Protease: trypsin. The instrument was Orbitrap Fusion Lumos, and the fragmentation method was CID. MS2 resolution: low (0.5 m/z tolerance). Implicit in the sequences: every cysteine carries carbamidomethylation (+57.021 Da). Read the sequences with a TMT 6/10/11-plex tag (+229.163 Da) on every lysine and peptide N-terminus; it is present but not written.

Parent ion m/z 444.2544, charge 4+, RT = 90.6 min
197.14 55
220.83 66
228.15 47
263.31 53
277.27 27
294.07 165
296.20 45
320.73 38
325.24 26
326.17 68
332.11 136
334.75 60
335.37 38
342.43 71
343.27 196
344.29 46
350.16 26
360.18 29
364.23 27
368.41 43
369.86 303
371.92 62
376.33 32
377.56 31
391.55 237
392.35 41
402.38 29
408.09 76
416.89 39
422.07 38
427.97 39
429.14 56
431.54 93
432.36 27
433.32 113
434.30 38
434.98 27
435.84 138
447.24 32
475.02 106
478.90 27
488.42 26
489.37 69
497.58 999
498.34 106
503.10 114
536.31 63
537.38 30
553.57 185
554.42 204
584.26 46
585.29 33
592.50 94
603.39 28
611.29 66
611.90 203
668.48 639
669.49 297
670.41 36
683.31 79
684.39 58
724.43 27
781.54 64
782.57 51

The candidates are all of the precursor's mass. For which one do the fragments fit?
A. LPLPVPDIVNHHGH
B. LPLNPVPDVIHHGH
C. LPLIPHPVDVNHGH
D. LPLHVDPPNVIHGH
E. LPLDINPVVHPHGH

LPLDINPVVHPHGH, choice E. Matched fragment ions of the b and y series: 7 for A, 8 for B, 8 for C, 7 for D and 18 for E.

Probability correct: 99%
Fragment matches: y8+++ (294.07) | y9+++ or y3-H2O+ (332.11) | b1+ (343.27) | y3+ (350.16) | y10+++ (369.86) | y7++ or b5++ (391.55) | y4+ (447.24) | y9++ (497.58) | b3+ or y10++ (553.57) | y5+ (584.26) | b4+ (668.48) | b4+ 13C (669.49) | y6+ (683.31)